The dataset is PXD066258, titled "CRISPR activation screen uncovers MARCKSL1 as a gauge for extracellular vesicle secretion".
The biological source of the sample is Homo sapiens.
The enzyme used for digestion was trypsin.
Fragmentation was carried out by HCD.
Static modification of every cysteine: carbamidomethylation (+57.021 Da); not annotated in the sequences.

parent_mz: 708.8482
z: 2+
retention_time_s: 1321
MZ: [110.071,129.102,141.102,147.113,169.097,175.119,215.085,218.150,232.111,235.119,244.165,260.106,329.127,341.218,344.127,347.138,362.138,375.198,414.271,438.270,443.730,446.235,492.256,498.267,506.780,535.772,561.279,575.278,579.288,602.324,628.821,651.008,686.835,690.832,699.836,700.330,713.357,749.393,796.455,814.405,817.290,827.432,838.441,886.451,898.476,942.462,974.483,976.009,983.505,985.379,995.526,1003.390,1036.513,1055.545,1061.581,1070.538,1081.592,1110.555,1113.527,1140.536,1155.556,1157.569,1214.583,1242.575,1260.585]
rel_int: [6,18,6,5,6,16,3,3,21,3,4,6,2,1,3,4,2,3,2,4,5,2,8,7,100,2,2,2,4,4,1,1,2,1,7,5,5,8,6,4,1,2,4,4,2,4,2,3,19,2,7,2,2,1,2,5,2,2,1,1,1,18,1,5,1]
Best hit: GTMDPALREAAER
Posterior probability: 99%
Other contenders: none close
Chemical formula: C57H97N19O21S | Calculated mass: 1415.6827 Da | Mass error: -0.6 ppm | Matched intensity: 45% | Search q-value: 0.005 | From protein: Importin-7 (IPO7, O95373) | Protein's organism: Homo sapiens | Order not shown by the fragments: G1-D4, P5-R8
Assignments: 175.12: y1 +R | 375.20: y3 +AE | 446.24: y4 +A | 575.28: y5 +E | 506.78: y9^2 | 1113.53: b11 | 1242.58: b12 +E | 827.43: y7-17 | 898.48: y8-17 | 995.53: y9-17 | 498.27: y9-17^2 | 1110.56: y10-17 | 1214.58: a12 | 699.84: p-18^2 | 700.33: p-17^2 | 141.10: int. PA-28 | 169.10: int. PA | 344.13: int. MDP